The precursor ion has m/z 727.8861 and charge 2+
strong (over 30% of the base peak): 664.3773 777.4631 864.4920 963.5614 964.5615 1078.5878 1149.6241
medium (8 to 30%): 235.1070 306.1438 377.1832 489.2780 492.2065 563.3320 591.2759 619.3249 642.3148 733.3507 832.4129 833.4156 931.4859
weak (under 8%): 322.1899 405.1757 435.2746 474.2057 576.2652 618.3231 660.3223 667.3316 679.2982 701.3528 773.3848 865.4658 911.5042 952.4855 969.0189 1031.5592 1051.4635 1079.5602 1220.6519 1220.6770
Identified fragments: 322.1899: y2+ +FR, 435.2746: y3+ +L, 563.3320: y4+ +Q, 664.3773: y5+ +T, 777.4631: y6+ +I, 864.4920: y7+ +S, 963.5614: y8+ +V, 1078.5878: y9+ +D, 1149.6241: y10+ +A, 1220.6519: y11+ +A, 235.1070: b2+ +SF, 306.1438: b3+ +A, 377.1832: b4+ +A, 492.2065: b5+ +D, 591.2759: b6+ +V, 773.3848: b8-H2O+, 405.1757: int FAAD, 964.5615: y8+ isotope
Sequences that fit:
  SFAADVSITQLFR (0.99)
Modified residues: none; Explained intensity: 68%; Cleavages seen: 10 of 12; Precursor neutral mass: 1453.758 Da

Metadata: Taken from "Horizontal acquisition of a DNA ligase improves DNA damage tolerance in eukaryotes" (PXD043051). The sample was taken from Adineta vaga. Sample conditions: material: whole animal soluble protein extract. The sample was digested using trypsin. The mass spectrometer used for acquisition was timsTOF Pro.